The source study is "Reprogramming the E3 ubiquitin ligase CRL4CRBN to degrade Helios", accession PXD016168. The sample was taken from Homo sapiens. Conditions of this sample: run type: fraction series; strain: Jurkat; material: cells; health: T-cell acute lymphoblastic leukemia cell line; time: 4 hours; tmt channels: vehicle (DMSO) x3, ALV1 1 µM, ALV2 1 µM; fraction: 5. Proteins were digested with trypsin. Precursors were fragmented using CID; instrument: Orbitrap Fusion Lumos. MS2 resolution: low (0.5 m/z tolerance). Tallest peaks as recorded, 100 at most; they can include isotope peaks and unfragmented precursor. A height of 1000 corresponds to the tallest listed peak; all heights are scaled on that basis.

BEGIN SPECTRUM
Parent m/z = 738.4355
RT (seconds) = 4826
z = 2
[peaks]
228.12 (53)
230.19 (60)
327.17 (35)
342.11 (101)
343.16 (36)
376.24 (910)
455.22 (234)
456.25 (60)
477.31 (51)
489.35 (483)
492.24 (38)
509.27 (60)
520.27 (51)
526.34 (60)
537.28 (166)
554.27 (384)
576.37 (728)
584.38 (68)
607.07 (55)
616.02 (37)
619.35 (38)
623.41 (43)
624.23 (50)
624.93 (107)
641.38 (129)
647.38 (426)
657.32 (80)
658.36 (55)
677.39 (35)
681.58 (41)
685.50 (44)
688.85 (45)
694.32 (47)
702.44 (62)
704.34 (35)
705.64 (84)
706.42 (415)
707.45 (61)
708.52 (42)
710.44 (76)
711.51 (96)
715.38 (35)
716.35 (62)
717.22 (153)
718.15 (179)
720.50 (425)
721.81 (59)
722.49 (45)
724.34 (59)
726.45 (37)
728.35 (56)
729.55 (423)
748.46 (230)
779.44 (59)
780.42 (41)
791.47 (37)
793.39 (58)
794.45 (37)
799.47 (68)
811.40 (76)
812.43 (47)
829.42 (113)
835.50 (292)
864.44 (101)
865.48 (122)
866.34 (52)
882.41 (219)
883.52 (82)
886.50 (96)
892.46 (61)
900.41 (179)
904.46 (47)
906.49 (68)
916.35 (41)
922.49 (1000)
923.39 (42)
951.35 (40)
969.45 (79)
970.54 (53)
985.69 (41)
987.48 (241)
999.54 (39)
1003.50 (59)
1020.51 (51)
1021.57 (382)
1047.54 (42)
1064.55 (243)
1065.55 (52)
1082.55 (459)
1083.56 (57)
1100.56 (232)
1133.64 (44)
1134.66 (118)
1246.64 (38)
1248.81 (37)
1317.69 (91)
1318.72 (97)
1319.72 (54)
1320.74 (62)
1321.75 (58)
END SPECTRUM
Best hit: NLNLVSSTASIK[TMT6plex] (confidence 99%)
Modifications: a TMT 6/10/11-plex tag on K12
Elemental formula: C61[13C]4H115N16[15N]O21
Monoisotopic mass: 1474.8558 Da
Share of listed intensity explained: 64%
Bond coverage: 10 of 11
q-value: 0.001
Species: Homo sapiens
Order taken from the database: N1-L2
Assigned peaks:
922.49	y7
376.24	y1
576.37	y3
489.35	y2
1082.55	b11-H2O
647.38	y4
729.55	precursor-H2O++
554.27	b5
1021.57	y8
835.50	y6
987.48	b10
455.22	b4
1100.56	b11
748.46	y5
882.41	b9-H2O
900.41	b9
537.28	b5-NH3
641.38	b6
1134.66	y9
829.42	b8
624.93	y10++
342.11	b3
883.52	b9-H2O isotope
969.45	b10-H2O
710.44	b7-H2O
811.40	b8-H2O
526.34	a5
456.25	b4 isotope
1003.50	y8-H2O
728.35	b7
228.12	b2
624.23	b6-NH3
904.46	y7-H2O
623.41	b6-H2O
923.39	y7 isotope